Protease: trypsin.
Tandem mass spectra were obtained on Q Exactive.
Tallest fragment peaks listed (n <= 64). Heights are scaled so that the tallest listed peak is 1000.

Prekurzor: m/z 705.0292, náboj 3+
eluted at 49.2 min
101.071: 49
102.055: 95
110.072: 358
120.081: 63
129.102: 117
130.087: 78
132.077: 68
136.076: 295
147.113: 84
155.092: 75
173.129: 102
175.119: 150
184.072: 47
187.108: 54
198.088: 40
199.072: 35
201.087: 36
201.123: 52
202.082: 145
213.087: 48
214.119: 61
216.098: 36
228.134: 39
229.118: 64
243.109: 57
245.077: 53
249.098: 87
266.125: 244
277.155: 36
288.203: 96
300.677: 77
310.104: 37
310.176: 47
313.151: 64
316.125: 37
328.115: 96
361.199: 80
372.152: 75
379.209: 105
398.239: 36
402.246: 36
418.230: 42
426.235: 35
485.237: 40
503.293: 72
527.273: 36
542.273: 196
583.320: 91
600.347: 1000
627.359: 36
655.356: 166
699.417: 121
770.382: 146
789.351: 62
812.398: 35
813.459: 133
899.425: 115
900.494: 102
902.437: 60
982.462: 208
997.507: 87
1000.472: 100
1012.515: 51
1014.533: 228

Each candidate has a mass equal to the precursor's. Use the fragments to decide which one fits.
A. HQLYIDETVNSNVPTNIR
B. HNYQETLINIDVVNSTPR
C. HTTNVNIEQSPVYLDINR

Answer: A

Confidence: confident
Peak assignments: 101.071 (immonium Q), 102.055 (immonium E), 110.072 (immonium H), 136.076 (immonium Y), 173.129 (internal-TV-CO), 175.119 (y1), 184.072 (internal-NS-H2O), 198.088 (internal-TN-H2O), 201.123 (internal-TV), 202.082 (internal-NS), 214.119 (internal-VN), 216.098 (internal-TN), 228.134 (internal-NI), 229.118 (internal-ID), 245.077 (internal-DE), 249.098 (b2-NH3), 266.125 (b2), 277.155 (internal-LY), 288.203 (y2), 300.677 (y5^2), 313.151 (internal-PTN), 316.125 (internal-NSN), 361.199 (b3-H2O), 379.209 (b3), 402.246 (y3), 426.235 (internal-PTNI), 503.293 (y4), 542.273 (b4), 583.320 (y5-NH3), 600.347 (y5), 627.359 (a5), 655.356 (b5), 699.417 (y6), 770.382 (b6), 813.459 (y7), 899.425 (b7), 900.494 (y8), 982.462 (b8-H2O), 997.507 (y9-NH3), 1000.472 (b8), 1014.533 (y9)